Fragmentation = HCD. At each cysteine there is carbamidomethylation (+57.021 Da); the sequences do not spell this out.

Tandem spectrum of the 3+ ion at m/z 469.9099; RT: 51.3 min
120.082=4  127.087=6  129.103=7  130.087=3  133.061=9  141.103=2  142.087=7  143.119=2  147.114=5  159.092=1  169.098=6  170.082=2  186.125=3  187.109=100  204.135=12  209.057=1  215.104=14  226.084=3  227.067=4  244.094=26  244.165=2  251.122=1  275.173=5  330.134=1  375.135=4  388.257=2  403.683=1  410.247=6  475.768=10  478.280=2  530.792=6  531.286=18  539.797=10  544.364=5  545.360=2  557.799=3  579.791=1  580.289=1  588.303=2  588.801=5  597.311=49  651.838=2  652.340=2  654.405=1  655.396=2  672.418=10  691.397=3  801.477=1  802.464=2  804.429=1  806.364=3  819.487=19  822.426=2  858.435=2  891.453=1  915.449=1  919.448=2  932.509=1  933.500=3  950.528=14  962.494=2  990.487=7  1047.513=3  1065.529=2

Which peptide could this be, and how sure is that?
DVDQMFQRKLGA, probability 99%

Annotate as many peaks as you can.
F immonium at 120.082; a_2 at 187.109; b_2 at 215.104; int. DQ at 244.094; b_3 at 330.134; int. DQM at 375.135; y_4 at 388.257; y_7 2+ at 410.247; y_8 2+ at 475.768; y_9-NH3 2+ at 531.286; y_9 2+ at 539.797; y_5 at 544.364; y_10-H2O 2+ at 588.303; y_10-NH3 2+ at 588.801; y_10 2+ at 597.311; y_6-NH3 at 655.396; y_6 at 672.418; y_7-NH3 at 802.464; y_7 at 819.487; y_8-NH3 at 933.500; y_8 at 950.528

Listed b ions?
b2 and b3.

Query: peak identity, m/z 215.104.
The ion b_2 gives the peak at m/z 215.104; it corresponds to the first 2 residues (DV), charge 1+.

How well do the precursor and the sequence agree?
Theory gives m/z 469.9065; the error is then +7.3 ppm.